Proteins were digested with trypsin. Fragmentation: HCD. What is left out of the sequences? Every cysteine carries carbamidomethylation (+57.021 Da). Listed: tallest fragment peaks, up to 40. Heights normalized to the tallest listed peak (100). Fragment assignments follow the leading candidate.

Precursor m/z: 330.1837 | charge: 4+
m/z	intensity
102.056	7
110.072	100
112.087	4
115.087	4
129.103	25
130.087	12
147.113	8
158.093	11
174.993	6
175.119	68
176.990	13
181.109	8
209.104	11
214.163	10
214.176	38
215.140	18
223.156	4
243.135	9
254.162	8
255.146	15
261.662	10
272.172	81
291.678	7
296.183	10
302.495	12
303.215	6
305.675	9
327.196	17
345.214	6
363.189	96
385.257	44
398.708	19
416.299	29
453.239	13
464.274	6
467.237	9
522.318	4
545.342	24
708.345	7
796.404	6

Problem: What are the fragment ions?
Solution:
- 175.119: y1
- 272.172: y2
- 385.257: y3
- 522.318: y4
- 261.662: y4^2
- 305.675: b5^2
- 363.189: b6^2
- 796.404: b7
- 398.708: b7^2
- 467.237: b8^2
- 158.093: y1-17
- 254.162: y2-18
- 255.146: y2-17
- 296.183: b2-17
- 464.274: b4-17
- 708.345: b6-17
- 181.109: internal AH-28
- 209.104: internal AH
- 102.056: imm E
- 110.072: imm H
- 112.087: imm R-17

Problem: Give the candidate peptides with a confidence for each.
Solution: RRPAEDAHLPR
Chance of being right: 99%

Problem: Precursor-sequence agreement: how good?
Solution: theoretical_mz=330.1838; error=-0.4 ppm.

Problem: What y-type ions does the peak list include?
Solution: y1, y2, y3 and y4.

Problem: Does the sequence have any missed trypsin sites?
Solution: Uncut after R1; total 1.

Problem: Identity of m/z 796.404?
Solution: Peak at m/z 796.404, assigned b7: the first 7 residues (RRPAEDA), charge 1+.